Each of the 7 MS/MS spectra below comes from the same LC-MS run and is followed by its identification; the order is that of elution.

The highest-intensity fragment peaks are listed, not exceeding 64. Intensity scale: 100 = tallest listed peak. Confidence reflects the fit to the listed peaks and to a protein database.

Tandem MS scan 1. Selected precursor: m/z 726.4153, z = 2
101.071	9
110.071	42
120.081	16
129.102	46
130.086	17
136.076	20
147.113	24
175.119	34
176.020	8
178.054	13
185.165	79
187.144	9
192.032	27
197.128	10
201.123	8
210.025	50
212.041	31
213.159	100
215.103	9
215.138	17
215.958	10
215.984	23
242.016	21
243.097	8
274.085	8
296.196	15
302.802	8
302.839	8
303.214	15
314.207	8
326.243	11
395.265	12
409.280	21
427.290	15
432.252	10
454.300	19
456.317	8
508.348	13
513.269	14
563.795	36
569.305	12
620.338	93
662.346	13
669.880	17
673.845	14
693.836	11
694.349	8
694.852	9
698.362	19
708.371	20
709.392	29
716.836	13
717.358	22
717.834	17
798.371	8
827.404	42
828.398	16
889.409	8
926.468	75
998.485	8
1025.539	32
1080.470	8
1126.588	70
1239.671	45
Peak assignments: 147.113 y1+, 303.214 y2+, 432.252 y3+, 569.305 y4+, 698.362 y5+, 827.404 y6+, 926.468 y7+, 1025.539 y8+, 513.269 y8++, 1126.588 y9+, 563.795 y9++, 1239.671 y10+, 620.338 y10++, 669.880 y11++, 213.159 b2+, 326.243 b3+, 427.290 b4+, 129.102 y1-H2O+, 130.086 y1-NH3+, 409.280 b4-H2O+, 508.348 b5-H2O+, 185.165 a2+, 187.144 internal IT-CO, 197.128 internal IT-H2O, 201.123 internal TV, 215.138 internal IT, 296.196 internal VIT-H2O, 314.207 internal VIT, 110.071 imm H
Peptide call: IVITVVEEHERK 0.99

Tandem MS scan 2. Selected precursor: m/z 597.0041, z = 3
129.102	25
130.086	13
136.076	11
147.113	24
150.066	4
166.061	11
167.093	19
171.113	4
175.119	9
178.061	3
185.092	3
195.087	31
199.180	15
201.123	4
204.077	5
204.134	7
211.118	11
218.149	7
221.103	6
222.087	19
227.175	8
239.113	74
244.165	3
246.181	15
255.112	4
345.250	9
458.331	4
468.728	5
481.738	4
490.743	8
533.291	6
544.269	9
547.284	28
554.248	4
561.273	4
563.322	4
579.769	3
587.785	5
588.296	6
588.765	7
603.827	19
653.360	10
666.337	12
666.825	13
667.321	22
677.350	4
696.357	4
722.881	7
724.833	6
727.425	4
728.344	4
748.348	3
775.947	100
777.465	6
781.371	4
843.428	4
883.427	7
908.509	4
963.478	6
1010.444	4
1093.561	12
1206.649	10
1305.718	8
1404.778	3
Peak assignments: 147.113 y1+, 246.181 y2+, 345.250 y3+, 458.331 y4+, 727.425 y13++, 775.947 y14++, 563.322 y15+++, 239.113 b2+, 561.273 b10++, 666.337 b12++, 722.881 b13++, 129.102 y1-H2O+, 130.086 y1-NH3+, 221.103 b2-H2O+, 211.118 a2+
Peptide call: THPGNRDLETPIIVVK 0.90

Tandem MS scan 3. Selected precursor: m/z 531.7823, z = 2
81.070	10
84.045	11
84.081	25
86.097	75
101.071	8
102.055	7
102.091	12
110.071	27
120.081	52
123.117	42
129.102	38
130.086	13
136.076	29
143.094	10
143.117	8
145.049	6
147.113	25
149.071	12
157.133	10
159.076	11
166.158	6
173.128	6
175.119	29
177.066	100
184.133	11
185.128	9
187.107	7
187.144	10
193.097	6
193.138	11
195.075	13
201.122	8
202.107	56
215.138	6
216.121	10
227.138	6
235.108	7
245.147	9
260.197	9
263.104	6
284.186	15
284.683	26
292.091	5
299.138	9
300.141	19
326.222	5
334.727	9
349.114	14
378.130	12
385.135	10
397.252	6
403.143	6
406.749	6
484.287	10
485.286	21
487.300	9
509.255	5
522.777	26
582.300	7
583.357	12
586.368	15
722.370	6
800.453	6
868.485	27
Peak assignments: 175.119 y1+, 487.300 y4+, 586.368 y5+, 800.453 y7+, 263.104 b2+, 378.130 b3+, 235.108 a2+, 522.777 p-H2O++, 84.045 imm Q-NH3, 86.097 imm L/I, 101.071 imm Q, 120.081 imm F
Peptide call: FDDVVQAIR 0.99

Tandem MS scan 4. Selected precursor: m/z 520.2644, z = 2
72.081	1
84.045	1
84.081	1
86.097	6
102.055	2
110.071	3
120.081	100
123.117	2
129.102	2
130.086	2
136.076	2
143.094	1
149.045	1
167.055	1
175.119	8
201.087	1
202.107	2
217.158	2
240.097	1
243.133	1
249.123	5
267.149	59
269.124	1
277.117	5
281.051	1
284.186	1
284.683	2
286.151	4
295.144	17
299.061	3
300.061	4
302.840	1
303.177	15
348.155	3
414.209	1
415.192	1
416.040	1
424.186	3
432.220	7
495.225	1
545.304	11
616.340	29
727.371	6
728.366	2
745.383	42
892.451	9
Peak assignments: 175.119 y1+, 303.177 y2+, 432.220 y3+, 545.304 y4+, 616.340 y5+, 745.383 y6+, 892.451 y7+, 295.144 b2+, 424.186 b3+, 495.225 b4+, 286.151 y2-NH3+, 414.209 y3-H2O+, 415.192 y3-NH3+, 727.371 y6-H2O+, 267.149 a2+, 201.087 internal EA, 243.133 internal LE, 249.123 internal FE-CO, 277.117 internal FE, 348.155 internal FEA, 84.045 imm E-H2O, 86.097 imm L/I, 102.055 imm E, 120.081 imm F
Peptide call: FFEALEQR 0.99

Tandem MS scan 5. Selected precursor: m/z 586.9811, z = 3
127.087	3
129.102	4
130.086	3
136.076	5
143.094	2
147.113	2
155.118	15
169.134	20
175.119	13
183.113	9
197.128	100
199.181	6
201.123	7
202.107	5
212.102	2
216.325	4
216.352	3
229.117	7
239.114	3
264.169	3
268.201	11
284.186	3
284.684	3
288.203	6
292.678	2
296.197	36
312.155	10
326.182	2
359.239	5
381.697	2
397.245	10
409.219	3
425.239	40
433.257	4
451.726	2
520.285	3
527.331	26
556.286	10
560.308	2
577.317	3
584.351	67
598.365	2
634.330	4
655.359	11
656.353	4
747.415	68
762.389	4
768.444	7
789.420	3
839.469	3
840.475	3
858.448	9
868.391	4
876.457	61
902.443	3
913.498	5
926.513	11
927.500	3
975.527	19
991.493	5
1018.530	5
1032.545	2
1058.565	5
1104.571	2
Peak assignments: 175.119 y1+, 409.219 y3+, 556.286 y4+, 655.359 y5+, 768.444 y6+, 839.469 y7+, 926.513 y8+, 433.257 b3+, 520.285 b4+, 634.330 b5+, 762.389 b6+, 381.697 b6++, 991.493 b9+, 1104.571 b10+, 902.443 b8-H2O+, 451.726 b8-H2O++, 136.076 imm Y, 840.475 y7+ isotope
Peptide call: RYLSNQASALVFFSR 0.90

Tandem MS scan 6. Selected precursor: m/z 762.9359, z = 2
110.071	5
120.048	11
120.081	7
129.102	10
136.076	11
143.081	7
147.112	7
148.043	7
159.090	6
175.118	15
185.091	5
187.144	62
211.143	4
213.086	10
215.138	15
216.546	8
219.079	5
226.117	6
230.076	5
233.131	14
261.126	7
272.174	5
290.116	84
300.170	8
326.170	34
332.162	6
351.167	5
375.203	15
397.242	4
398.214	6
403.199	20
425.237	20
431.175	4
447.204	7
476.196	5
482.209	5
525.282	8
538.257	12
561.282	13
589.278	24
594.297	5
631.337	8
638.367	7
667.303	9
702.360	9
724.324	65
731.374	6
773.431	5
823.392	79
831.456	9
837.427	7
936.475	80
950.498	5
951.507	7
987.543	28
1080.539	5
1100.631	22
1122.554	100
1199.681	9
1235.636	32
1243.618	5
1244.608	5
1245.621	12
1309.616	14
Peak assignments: 147.112 y1+, 631.337 y6+, 831.456 y8+, 987.543 y10+, 1100.631 y11+, 1199.681 y12+, 213.086 b2+, 326.170 b3+, 425.237 b4+, 129.102 y1-H2O+, 185.091 a2+, 397.242 a4+
Peptide call: DPIVIGVTVEAGQVK 0.90
Probable second peptide in the scan: AAM[Oxidation]IWIVGEYAER, 2+, precursor 762.88. Ions: 143.081 b2+, 175.118 y1+, 290.116 b3+, 403.199 b4+, 538.257 y4+, 589.278 b5+, 667.303 y5+, 702.360 b6+, 724.324 y6+, 823.392 y7+, 936.475 y8+, 1122.554 y9+, 1235.636 y10+

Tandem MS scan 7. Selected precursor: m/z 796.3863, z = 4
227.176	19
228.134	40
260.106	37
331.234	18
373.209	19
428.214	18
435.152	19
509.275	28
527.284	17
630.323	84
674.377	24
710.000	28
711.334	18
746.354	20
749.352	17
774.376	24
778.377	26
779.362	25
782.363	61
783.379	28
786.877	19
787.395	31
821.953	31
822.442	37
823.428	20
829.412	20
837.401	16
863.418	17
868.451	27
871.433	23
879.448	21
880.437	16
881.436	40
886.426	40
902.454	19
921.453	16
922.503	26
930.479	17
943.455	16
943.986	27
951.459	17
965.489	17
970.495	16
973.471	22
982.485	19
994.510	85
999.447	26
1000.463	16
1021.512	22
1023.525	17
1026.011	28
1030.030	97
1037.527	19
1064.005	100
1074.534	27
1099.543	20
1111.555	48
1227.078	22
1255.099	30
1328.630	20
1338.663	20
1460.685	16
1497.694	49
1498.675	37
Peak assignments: 331.234 y3+, 821.953 y15++, 943.986 y17++, 994.510 y18++, 1030.030 y19++, 1111.555 y20++, 1255.099 y23++, 1328.630 y24++, 428.214 b4+, 527.284 b5+, 1021.512 y19-NH3++, 509.275 b5-H2O+, 435.152 internal FGDD
Peptide call: EALNVFGDDYATEDGTGVRDYIHVVDLAK 0.90

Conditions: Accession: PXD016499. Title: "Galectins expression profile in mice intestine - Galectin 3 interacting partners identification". The sample originates from Mus musculus. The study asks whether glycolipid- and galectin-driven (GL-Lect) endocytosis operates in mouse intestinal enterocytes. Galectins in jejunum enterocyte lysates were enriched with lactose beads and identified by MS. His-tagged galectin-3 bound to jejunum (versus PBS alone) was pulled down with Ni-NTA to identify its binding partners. Jejunum enterocyte lysates (Triton X-100/NP40); lactose-agarose pull-down with on-bead trypsin/LysC digestion, or Gal3-His Ni-NTA pull-down, SDS-PAGE band, in-gel digestion, StageTip desalting; nanoLC-MS/MS on Q Exactive HF-X or Orbitrap Fusion. Sample details: strain: C57BL/6; material: jejunum enterocytes. The protease used was trypsin. Peptides were fragmented with HCD.